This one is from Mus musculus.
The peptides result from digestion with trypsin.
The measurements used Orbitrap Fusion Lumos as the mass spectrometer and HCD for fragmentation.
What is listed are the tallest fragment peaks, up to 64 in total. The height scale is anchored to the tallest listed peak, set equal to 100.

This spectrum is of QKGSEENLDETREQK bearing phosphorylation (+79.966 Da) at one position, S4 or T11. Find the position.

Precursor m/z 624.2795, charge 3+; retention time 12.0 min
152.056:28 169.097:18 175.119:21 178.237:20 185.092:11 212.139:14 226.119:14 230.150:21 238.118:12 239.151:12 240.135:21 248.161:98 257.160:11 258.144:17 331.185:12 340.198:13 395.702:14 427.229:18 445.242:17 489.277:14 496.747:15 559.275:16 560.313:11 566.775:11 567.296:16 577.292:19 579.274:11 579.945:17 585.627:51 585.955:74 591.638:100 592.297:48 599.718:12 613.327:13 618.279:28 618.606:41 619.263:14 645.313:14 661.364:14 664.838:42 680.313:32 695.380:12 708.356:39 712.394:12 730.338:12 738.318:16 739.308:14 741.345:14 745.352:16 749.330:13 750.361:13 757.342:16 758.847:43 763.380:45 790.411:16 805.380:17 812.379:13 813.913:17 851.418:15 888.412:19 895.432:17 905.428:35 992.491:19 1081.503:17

Answer: S4 (QKGS(+79.97)EENLDETREQK). Agreement with y5 at 661.364, y6 at 790.411 and y7 at 905.428 is found for S4 but not for T11.

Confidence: 0.99
Marked peaks: b2-H2O (239.151); b2-NH3 (240.135); b2 (257.160); y2-NH3 (258.144); y5++ (331.185); y6++ (395.702); y4 (560.313); y9++ (566.775); precursor-H2O+++ (618.279); precursor-NH3+++ (618.606); y5 (661.364); y12-H3PO4++ (730.338); y13-H3PO4++ (758.847); y6 (790.411); y7-NH3 (888.412); y7 (905.428)